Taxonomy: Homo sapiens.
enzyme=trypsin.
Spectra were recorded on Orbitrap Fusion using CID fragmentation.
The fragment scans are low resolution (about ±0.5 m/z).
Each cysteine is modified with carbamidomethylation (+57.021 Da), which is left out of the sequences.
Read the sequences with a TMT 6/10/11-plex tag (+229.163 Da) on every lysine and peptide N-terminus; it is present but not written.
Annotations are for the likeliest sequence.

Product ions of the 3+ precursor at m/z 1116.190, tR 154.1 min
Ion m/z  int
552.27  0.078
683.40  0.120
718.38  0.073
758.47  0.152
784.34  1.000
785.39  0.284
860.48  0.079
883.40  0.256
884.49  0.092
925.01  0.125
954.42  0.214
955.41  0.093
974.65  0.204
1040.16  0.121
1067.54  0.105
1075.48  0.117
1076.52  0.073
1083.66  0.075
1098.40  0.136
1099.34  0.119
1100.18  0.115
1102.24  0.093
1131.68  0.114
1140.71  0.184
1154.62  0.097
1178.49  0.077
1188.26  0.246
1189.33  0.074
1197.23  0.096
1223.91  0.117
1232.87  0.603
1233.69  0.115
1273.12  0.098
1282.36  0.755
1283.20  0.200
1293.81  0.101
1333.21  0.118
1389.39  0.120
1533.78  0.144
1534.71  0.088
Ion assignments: 552.27 (y4) | 683.40 (y5) | 784.34 (y6) | 883.40 (y7) | 954.42 (y8) | 1067.54 (y9) | 1154.62 (y10) | 718.38 (b4) | 1075.48 (b7) | 1533.78 (b11) | 860.48 (b13++) | 925.01 (b14++) | 974.65 (b15++) | 1040.16 (b16++) | 1140.71 (b18++) | 1197.23 (b19++) | 1232.87 (b20++) | 1282.36 (b21++) | 1131.68 (b18-H2O++) | 1188.26 (b19-H2O++) | 1273.12 (b21-H2O++) | 1389.39 (b23-H2O++) | 785.39 (y6 isotope) | 884.49 (y7 isotope) | 955.41 (y8 isotope) | 1076.52 (b7 isotope) | 1534.71 (b11 isotope)
Possible peptides:
- M(+15.99)DLIDLEDETIDAEVMNSLAVTMDDFR 90%
Calculated mass: 3345.5505 Da; Bond coverage: 14 of 26; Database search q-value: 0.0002; Protein: Transitional endoplasmic reticulum ATPase (VCP, P55072); Protein positions: 427-453